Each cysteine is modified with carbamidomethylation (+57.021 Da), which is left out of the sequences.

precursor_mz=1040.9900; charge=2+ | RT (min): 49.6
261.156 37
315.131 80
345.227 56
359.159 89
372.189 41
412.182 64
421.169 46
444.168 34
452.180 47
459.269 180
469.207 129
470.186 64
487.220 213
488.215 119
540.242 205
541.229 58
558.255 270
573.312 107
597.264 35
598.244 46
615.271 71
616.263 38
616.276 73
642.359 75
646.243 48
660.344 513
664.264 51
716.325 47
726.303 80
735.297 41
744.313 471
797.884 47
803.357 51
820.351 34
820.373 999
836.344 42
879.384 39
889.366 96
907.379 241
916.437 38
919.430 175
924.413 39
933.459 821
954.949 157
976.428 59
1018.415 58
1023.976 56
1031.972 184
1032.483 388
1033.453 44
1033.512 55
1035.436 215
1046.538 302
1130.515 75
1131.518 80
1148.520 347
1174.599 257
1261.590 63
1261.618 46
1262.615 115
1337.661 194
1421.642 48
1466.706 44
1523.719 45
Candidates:
1. ATAQDAGEYQIICSNNLGR	0.99
PTMs: only the fixed ones
Molecular formula: C85H137N27O32S
Monoisotopic mass: 2079.9644 Da
Intensity explained: 86%
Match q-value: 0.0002
Neutral mass: 2079.965 Da
Specificity: one end was not made by the enzyme
Annotation: {"315.13": "internal-AQD", "345.23": "y3", "372.19": "b4", "421.17": "internal-EYQ", "459.27": "y4", "469.21": "b5-H2O", "470.19": "b5-NH3", "487.22": "b5", "540.24": "b6-H2O", "541.23": "b6-NH3", "558.26": "b6", "573.31": "y5", "597.26": "b7-H2O", "598.24": "b7-NH3", "615.27": "b7", "660.34": "y6", "716.33": "a8", "726.30": "b8-H2O", "744.31": "b8", "797.88": "y14++", "803.36": "y7-NH3", "820.37": "y7", "879.38": "a9", "889.37": "b9-H2O", "907.38": "b9", "916.44": "y8-NH3", "919.43": "y16++", "933.46": "y8", "954.95": "y17++", "1018.42": "b10-NH3", "1031.97": "parent-H2O++", "1032.48": "parent-NH3++", "1035.44": "b10", "1046.54": "y9", "1130.52": "b11-H2O", "1131.52": "b11-NH3", "1148.52": "b11", "1174.60": "y10", "1261.62": "b12", "1337.66": "y11", "1421.64": "b13", "1466.71": "y12", "1523.72": "y13"}

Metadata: The material is from Adineta vaga. Sample conditions: material: whole animal soluble protein extract. Protease: trypsin. Run on timsTOF Pro.